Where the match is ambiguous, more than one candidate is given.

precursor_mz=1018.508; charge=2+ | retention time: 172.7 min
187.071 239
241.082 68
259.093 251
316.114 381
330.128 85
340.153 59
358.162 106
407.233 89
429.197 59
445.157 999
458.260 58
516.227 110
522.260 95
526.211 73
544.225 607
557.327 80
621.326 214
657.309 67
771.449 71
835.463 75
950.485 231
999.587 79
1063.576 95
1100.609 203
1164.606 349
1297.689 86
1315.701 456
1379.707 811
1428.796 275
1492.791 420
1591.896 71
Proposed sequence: DAEEVISQTIDTIVDM(ox)IK 0.99
Chemical formula: C86H146N20O34S
Theoretical neutral mass: 2035.0031 Da
Share of listed intensity explained: 81%
Bond coverage: 11 of 17
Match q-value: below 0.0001
Source protein: Collagen alpha-1(VI) chain (Col6a1, Q04857)
Organism: Mus musculus
Observed mass: 2035.001 Da
Residues whose order the peaks leave open: D1-A2, S7-T9, T12-I13, M16-K18
Peak annotations:
187.071: b2
241.082: int(EE-H2O)
259.093: int(EE)
316.114: b3
330.128: int(AEE)
340.153: int(EEV-H2O)
358.162: int(EEV)
407.233: y3
429.197: int(AEEV)
445.157: b4
458.260: y4-CH4SO
516.227: a5
522.260: y4
526.211: b5-H2O
544.225: b5
557.327: y5-CH4SO
621.326: y5
657.309: b6
835.463: y7
950.485: y8
1063.576: y9
1379.707: y12
1428.796: y13-CH4SO
1492.791: y13

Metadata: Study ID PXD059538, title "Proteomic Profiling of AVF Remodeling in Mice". organism=Mus musculus. Recorded for this sample: material: inferior vena cava tissue; time: postoperative day 7. Protease: trypsin. Instrument used: Q Exactive HF.